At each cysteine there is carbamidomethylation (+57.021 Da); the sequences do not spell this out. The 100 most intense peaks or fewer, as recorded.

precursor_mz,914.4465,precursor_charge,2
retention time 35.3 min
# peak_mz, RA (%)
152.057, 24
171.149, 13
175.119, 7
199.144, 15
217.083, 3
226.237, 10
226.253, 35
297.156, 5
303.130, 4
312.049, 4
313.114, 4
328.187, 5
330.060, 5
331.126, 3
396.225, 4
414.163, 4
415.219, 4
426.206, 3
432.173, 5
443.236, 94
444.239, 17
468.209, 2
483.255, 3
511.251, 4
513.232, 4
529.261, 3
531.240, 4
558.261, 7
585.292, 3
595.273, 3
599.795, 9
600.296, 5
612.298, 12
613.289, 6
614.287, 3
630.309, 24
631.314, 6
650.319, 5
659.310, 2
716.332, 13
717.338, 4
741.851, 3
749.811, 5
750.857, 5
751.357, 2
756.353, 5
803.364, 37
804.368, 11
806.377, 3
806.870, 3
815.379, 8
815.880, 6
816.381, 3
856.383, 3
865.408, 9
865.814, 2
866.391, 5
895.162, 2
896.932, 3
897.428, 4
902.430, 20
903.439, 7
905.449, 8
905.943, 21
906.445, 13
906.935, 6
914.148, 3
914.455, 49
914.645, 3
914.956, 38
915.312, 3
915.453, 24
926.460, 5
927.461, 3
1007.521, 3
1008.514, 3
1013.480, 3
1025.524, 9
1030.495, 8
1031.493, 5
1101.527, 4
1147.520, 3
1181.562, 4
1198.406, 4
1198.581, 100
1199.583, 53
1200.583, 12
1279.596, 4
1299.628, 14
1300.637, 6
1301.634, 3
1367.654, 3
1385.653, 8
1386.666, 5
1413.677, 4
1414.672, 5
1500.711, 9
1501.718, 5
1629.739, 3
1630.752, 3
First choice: VVESNTPAQVSGTDPGNR
Confidence: 0.99
Modifications: none | Elemental formula: C74H122N24O30 | Monoisotopic mass: 1826.8759 Da | Error: +1.4 ppm | Explained intensity: 67% | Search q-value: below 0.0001 | Residues whose order the peaks leave open: P15-N17
Matched peaks:
y1: 175.12
y4: 443.24
y5: 558.26
y6: 659.31
y7: 716.33
y8: 803.36
y9: 902.43
y10: 1030.50
y11: 1101.53
y12: 1198.58
y12(2+): 599.80
y13: 1299.63
y13(2+): 650.32
y14: 1413.68
y15: 1500.71
y15(2+): 750.86
y16: 1629.74
y16(2+): 815.38
b2: 199.14
b3: 328.19
b4: 415.22
b5: 529.26
b6: 630.31
b9: 926.46
b10: 1025.52
b14: 1385.65
y4-NH3: 426.21
y12-NH3: 1181.56
y15-H2O(2+): 741.85
y16-H2O(2+): 806.38
b5-H2O: 511.25
b6-H2O: 612.30
b10-H2O: 1007.52
b14-H2O: 1367.65
a2: 171.15
internal ES: 217.08
internal PAQ: 297.16
internal SNT: 303.13
internal ESN-H2O: 313.11
internal ESN: 331.13
internal PAQV: 396.23
internal ESNT: 432.17
internal PAQVS: 483.26
y4 M+1: 444.24
y12(2+) M+1: 600.30
b6 M+1: 631.31
y7 M+1: 717.34
y15(2+) M+1: 751.36
y8 M+1: 804.37
y16(2+) M+1: 815.88
y16(2+) M+2: 816.38
y9 M+1: 903.44
b9 M+1: 927.46
y10 M+1: 1031.49
y12 M+1: 1199.58
y12 M+2: 1200.58
y13 M+1: 1300.64
y13 M+2: 1301.63
b14 M+1: 1386.67
y14 M+1: 1414.67
y15 M+1: 1501.72
y16 M+1: 1630.75

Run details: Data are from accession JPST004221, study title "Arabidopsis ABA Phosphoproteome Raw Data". Sample source (organism): Arabidopsis thaliana. Phosphopeptides enriched by HAMMOC (hydroxy acid-modified metal oxide chromatography); label-free quantification by data-dependent acquisition on a Q Exactive. Recorded for this sample: strain: Col-0; genotype: wild type; material: root; treatment: abscisic acid (ABA); dose: 50 µM; time: 0 min; extract: phosphopeptide enrichment (HAMMOC). Proteins were proteolysed with trypsin. Precursors were fragmented using HCD; instrument: Q Exactive.